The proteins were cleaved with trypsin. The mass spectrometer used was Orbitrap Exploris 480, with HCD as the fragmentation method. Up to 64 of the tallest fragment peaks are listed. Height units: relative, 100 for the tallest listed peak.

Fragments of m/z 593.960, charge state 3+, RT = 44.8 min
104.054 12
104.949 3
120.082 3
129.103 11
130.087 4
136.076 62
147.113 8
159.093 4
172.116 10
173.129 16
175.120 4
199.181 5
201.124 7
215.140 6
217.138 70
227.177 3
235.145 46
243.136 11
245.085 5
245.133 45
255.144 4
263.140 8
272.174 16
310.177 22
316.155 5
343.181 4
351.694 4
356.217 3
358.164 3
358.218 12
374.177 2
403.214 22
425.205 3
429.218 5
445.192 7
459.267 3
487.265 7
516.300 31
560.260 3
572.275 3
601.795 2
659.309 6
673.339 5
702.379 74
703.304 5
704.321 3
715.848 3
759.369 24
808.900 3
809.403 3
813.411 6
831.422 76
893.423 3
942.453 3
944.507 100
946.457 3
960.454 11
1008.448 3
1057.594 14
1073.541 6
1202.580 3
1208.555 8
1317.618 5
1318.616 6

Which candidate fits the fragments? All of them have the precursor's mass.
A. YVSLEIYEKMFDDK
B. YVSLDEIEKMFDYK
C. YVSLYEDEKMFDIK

B
Count of matched b and y ions: 7 for A, 14 for B and 7 for C.

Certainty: 0.99
Peak identities: 147.11 y1; 310.18 y2; 425.21 y3; 572.28 y4; 960.45 y7; 1073.54 y8; 1202.58 y9; 601.80 y9^2; 1317.62 y10; 659.31 y10^2; 715.85 y11^2; 759.37 y12^2; 808.90 y13^2; 263.14 b2; 129.10 y1-18; 130.09 y1-17; 942.45 y7-18; 245.13 b2-18; 235.15 a2; 173.13 int. SL-28; 201.12 int. SL; 215.14 int. EI-28; 243.14 int. EI; 358.16 int. LDE; 445.19 int. SLDE; 104.05 M immonium; 120.08 F immonium; 136.08 Y immonium; 809.40 y13^2 iso1; 1318.62 y10 iso1
Probably mixed in: MLLEWIMPR, 2+, precursor 594.82. Ions: 175.12 y1; 272.17 y2; 358.22 b3; 403.21 y3; 516.30 y4; 673.34 b5; 702.38 y5; 831.42 y6; 944.51 y7; 1057.59 y8